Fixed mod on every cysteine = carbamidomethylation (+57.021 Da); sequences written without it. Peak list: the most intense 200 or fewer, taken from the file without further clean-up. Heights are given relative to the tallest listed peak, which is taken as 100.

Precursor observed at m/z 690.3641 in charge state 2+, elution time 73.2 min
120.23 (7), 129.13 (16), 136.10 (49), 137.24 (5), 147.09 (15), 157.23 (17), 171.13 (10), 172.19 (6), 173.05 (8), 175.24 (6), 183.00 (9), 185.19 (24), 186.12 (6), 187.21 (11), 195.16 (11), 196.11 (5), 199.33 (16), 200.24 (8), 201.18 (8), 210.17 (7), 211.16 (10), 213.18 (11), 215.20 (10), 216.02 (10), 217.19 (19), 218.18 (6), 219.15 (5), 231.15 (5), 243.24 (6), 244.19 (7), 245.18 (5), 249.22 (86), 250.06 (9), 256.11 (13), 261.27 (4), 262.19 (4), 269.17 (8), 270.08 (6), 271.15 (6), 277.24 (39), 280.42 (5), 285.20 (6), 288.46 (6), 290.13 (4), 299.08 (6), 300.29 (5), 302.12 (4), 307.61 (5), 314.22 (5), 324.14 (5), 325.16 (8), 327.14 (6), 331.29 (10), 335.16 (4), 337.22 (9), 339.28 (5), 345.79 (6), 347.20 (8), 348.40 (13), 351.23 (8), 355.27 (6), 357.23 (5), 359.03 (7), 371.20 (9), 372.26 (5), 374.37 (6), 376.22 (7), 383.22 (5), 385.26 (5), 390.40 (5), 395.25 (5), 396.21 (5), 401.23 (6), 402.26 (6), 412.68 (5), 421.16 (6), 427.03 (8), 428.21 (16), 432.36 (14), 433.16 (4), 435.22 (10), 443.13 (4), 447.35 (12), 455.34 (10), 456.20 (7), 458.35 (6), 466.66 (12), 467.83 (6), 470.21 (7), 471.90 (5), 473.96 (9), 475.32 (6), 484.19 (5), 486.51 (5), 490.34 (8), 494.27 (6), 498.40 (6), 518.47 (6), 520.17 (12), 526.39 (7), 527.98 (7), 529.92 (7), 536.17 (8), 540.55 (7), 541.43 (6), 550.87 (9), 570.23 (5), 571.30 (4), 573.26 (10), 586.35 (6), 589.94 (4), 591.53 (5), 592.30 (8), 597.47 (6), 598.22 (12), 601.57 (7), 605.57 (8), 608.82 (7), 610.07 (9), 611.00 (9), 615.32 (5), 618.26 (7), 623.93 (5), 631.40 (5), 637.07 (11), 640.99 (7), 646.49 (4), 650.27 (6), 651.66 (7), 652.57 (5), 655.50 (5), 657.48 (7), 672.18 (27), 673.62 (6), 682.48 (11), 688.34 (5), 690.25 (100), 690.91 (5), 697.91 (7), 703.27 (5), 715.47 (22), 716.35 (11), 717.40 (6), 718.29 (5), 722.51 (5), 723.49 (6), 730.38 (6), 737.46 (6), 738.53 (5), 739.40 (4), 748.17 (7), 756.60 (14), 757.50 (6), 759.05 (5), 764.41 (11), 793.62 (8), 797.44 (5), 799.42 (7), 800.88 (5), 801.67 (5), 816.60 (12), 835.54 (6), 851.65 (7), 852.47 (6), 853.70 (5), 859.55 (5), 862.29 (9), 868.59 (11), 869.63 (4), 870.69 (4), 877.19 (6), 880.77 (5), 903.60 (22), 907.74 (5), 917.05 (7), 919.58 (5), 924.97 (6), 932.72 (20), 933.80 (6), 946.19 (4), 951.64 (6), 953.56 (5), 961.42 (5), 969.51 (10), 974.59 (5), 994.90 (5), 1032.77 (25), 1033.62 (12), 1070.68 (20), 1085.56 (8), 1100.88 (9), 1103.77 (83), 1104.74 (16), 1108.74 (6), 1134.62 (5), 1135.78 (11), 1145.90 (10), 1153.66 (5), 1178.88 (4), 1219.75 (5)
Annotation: y1 (147.09); y3 (331.29); y4 (432.36); y6 (715.47); y7 (816.60); y8 (903.60); y9 (1032.77); y10 (1103.77); b2 (277.24); b3 (348.40); a2 (249.22); y6 13C (716.35); y9 13C (1033.62); y10 13C (1104.74)
First choice: YIAESTPWTLAK (99%)
PTMs: none; Theoretical neutral mass: 1378.7133 Da; Mass error: +0.3 ppm; Matched intensity: 20%; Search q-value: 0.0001; Taxon: Deinococcus radiodurans; Observed mass: 1378.714 Da; Stretches of unproven order: Y1-I2, P7-W8, L10-A11

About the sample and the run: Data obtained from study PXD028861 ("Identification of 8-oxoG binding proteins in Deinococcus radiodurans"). This sample is of Deinococcus radiodurans R1 = ATCC 13939 = DSM 20539 origin. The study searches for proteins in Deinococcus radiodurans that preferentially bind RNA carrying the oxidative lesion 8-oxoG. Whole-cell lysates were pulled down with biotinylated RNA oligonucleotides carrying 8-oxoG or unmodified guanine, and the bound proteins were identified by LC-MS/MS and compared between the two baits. The protease used was trypsin. The fragmentation method was HCD. Low-resolution MS/MS; allow 0.5 m/z on fragment masses.